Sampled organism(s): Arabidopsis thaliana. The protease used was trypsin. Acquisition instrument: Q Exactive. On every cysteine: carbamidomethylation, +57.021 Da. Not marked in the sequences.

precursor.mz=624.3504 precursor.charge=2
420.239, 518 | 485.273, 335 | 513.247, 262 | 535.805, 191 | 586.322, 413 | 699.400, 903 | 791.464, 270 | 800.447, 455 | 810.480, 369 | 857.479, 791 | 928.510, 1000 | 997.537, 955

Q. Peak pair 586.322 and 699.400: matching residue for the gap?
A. Gap: 113.078 | Match: leucine or isoleucine (L/I) | Residue mass: 113.084

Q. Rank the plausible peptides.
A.
1) KQDITITGASTL (firm)

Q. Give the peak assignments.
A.
ion	m/z
b8-H2O++	420.239
b4+	485.273
b5+	586.322
b6+	699.400
b7+	800.447
b8+	857.479
b9+	928.510
b10-H2O+	997.537

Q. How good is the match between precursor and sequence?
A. m/z (calc) = 624.3457; error = +7.5 ppm.

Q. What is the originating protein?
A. Heat shock 70 kDa protein 7, chloroplastic (HSP70-7, Q9LTX9), residues 567 to 578 (not unique: other genes encoding it, 4).

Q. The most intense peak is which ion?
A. Peak at m/z 928.510, assigned b9+: the first 9 residues (KQDITITGA), charge 1+.

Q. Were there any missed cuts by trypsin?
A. Count: 1. Location: after K1.